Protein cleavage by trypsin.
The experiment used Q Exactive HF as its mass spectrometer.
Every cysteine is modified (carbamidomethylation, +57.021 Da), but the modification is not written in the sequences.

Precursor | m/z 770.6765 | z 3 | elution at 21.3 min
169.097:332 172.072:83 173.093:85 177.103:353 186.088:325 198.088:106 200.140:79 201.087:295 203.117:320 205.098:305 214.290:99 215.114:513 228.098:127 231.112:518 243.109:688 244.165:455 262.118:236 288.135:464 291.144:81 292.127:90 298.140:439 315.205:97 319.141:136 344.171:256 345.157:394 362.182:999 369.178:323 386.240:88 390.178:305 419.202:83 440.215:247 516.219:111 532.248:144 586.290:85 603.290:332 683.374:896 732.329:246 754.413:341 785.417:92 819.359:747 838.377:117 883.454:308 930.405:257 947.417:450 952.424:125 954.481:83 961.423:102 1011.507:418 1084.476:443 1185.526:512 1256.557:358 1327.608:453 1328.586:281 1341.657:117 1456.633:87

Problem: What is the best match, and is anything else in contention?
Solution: GAGGFGSTGYQAATHQSEAGRAND
Confidence: 0.99

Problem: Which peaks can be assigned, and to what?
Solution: y5 at 532.25, y6 +A at 603.29, y7 +E at 732.33, y8 +S at 819.36, y9 +Q at 947.42, y10 +H at 1084.48, y11 +T at 1185.53, y12 +A at 1256.56, y13 +A at 1327.61, y16^2+ +GYQ at 838.38, b3 +GAG at 186.09, b4 +G at 243.11, b5 +F at 390.18, b7-18 at 516.22, a4 at 215.11, a5 at 362.18, internal GGF at 262.12, internal FGS at 292.13, internal GGFG at 319.14

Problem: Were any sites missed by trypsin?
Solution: Count: 1. Location: after R21.

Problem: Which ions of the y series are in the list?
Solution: y5, y6, y7, y8, y9, y10, y11, y12, y13 and y16.